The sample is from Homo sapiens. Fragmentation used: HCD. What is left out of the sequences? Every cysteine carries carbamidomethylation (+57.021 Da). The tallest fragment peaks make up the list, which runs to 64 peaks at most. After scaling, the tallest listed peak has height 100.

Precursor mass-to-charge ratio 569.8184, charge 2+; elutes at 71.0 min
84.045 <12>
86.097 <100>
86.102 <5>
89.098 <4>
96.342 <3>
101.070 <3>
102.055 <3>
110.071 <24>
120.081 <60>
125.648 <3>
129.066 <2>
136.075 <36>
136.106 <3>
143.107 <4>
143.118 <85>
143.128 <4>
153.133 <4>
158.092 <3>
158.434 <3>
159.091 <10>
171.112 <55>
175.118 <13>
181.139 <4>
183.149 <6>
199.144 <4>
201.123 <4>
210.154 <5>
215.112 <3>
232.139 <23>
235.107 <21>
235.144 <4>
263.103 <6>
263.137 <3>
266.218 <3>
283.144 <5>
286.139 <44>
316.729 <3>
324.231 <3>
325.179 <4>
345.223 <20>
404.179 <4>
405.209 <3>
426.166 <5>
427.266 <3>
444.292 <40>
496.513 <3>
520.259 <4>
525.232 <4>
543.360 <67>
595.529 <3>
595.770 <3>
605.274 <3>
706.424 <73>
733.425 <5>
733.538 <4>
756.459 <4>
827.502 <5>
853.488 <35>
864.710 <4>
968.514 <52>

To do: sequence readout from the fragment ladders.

The precursor at m/z 569.8184 with charge 2+ has a neutral mass of 1137.622 Da.

With water plus a proton (19.018) as the starting point, the y ladder from the C-terminus reads:
y1 175.118: +156.100 = R
y2 232.139: +57.021 = G
y3 345.223: +113.084 = L/I
y4 444.292: +99.069 = V
y5 543.360: +99.068 = V
y6 706.424: +163.064 = Y
y7 853.488: +147.064 = F
y8 968.514: +115.026 = D
Between the last y ion and the whole peptide (MH+): 170.12 = a mass that would fit A + V, or G + L/I

b ions, from the N-terminus, starting at a proton (1.007):
b2 171.112: +170.105 = a mass that would fit A + V, or G + L/I
b3 286.139: +115.027 = D

Sequence with mass gaps: <170.105>DFYVVLGR. L stands for leucine or isoleucine, which have the same mass.

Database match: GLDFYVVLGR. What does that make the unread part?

170.105 Da is GL, whose residues add up to 170.106.
Its calculated mass is 1137.618 Da, and the precursor gives 1137.622.

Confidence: 99%
Annotation: {"imm(L/I)": 86.097, "imm(F)": 120.081, "imm(Y)": 136.075, "a2": 143.118, "y1-NH3": 158.092, "b2": 171.112, "y1": 175.118, "internal-VV": 199.144, "y2-NH3": 215.112, "y2": 232.139, "internal-DF-CO": 235.107, "internal-YV-CO": 235.144, "internal-DF": 263.103, "internal-YV": 263.137, "b3": 286.139, "y3": 345.223, "internal-DFY": 426.166, "y4-NH3": 427.266, "y4": 444.292, "internal-DFYV": 525.232, "y5": 543.360, "y6": 706.424, "y7": 853.488, "y8": 968.514}